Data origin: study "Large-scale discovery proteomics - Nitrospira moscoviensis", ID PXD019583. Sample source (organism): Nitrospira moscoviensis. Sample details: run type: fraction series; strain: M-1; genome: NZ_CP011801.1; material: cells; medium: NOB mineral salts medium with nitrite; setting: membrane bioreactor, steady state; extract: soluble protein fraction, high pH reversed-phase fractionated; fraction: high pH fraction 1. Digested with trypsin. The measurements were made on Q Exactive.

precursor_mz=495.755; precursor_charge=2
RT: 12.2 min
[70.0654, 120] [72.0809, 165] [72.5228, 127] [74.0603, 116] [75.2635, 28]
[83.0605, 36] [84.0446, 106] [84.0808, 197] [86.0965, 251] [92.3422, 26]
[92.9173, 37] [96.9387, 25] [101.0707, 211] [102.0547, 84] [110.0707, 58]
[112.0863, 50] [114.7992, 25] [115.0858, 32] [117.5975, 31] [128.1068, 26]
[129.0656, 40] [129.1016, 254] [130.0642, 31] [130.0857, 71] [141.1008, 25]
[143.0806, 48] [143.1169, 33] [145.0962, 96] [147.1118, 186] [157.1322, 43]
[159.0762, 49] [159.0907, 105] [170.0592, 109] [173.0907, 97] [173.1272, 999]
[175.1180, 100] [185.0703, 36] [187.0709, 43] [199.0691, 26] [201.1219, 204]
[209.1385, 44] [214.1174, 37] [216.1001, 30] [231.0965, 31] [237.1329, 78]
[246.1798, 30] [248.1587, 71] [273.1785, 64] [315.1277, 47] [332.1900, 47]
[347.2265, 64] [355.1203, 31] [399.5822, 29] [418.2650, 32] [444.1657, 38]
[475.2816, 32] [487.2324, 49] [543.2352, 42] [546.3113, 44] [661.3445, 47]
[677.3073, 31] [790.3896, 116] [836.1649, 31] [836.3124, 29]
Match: TVEDAGAVTK - 0.99
Mods: none
Monoisotopic mass: 989.5029 Da
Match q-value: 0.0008
Measured neutral mass: 989.495 Da
Residues the ladder does not order: T1-V2, D4-A5
Marked peaks: 173.13 [a2] | 129.10 [y1-H2O] | 201.12 [b2] | 84.08 [imm. K-NH3] | 147.11 [y1] | 72.08 [imm. V] | 790.39 [y8] | 74.06 [a1] | 84.04 [imm. E-H2O] | 102.05 [imm. E] | 130.09 [y1-NH3] | 248.16 [y2] | 347.23 [y3] | 661.34 [y7] | 315.13 [int DAGA] | 418.27 [y4] | 475.28 [y5]